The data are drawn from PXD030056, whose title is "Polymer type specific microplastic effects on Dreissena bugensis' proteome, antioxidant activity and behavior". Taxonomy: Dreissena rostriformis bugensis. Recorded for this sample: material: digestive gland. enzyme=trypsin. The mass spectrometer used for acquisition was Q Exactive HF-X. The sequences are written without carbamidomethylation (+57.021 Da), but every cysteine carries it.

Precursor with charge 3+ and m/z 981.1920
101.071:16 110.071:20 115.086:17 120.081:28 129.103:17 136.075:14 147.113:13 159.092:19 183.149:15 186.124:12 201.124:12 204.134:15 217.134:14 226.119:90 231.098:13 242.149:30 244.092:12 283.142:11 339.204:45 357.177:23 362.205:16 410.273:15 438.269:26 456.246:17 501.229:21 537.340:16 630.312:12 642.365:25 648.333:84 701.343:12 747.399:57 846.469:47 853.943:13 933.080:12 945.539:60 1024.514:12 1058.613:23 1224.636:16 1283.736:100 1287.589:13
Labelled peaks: 1283.736: y13; 226.119: internal PQ; 648.333: y7; 945.539: y10; 747.399: y8; 846.469: y9; 339.204: internal QLP; 242.149: b2; 120.081: F immonium; 438.269: internal PQIV; 642.365: y13^2+; 1058.613: y11; 357.177: b3; 129.103: y1-H2O; 456.246: b4; 537.340: internal PQIVV; 362.205: y4; 101.071: Q immonium; 204.134: y2; 1287.589: b12-NH3; 147.113: y1; 244.092: internal QD; 201.124: internal TV; 186.124: y2-H2O; 630.312: y7-H2O
Possible identities:
- LQDVFNTVGSENIQLPQIVVVGTQSAGK (90%)
Modified residues: none
Calculated monoisotopic mass: 2940.5557 Da
From protein: dynamin GTPase (DPMN_129949, A0A9D4H239)
Observed mass: 2940.554 Da
Order not shown by the fragments: L1-Q2, F5-L15, P16-Q17, G22-Q24, S25-A26